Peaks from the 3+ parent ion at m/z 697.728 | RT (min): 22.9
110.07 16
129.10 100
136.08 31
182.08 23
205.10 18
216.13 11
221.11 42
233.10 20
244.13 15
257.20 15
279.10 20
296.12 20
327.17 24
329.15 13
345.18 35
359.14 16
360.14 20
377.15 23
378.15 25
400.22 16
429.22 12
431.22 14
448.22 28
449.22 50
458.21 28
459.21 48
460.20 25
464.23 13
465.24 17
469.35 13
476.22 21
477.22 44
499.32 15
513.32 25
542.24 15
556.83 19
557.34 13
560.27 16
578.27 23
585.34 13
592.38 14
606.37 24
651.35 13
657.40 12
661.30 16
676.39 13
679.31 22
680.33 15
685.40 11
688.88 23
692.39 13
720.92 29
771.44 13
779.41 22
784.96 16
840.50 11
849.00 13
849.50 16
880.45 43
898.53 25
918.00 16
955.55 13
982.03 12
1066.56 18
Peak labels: y1 +Y at 182.08, y2 +N at 296.12, y5 +KQV at 651.35, y7 +GA at 779.41, y8 +T at 880.45, y10 +SV at 1066.56, y17 2+ at 918.00, y18 2+ +K at 982.03, b2 +KK at 257.20, b2 2+ at 129.10, b4 +LV at 469.35, b9 2+ at 513.32, b10 2+ +S at 556.83, b11 2+ +V at 606.37, b13 2+ +TG at 685.40, b14 2+ +A at 720.92, b16 2+ +KQ at 849.00, b17 2+ +V at 898.53, b18 2+ +N at 955.55, y2-NH3 at 279.10, b13-H2O 2+ at 676.39, internal SVTG at 345.18, Imm-H at 110.07, Imm-Y at 136.08, b16 2+ M+1 at 849.50
Best match: KKLVKGHAYSVTGAKQVNY 99%
Modified residues: none
Calculated mass: 2090.1637 Da
Explained intensity: 42%
Cleavages seen: 12 of 18
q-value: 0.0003
Measured neutral mass: 2090.162 Da
Residues whose order the peaks leave open: L3-V4, K5-Y9, K15-Q16

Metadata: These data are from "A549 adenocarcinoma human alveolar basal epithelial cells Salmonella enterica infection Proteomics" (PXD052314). Species listed for the study: Escherichia coli and Homo sapiens. Conditions of this sample: strain: A549; material: cells. Undigested sample; no protease applied. The spectra come from Orbitrap Exploris 480, and fragmentation was by HCD.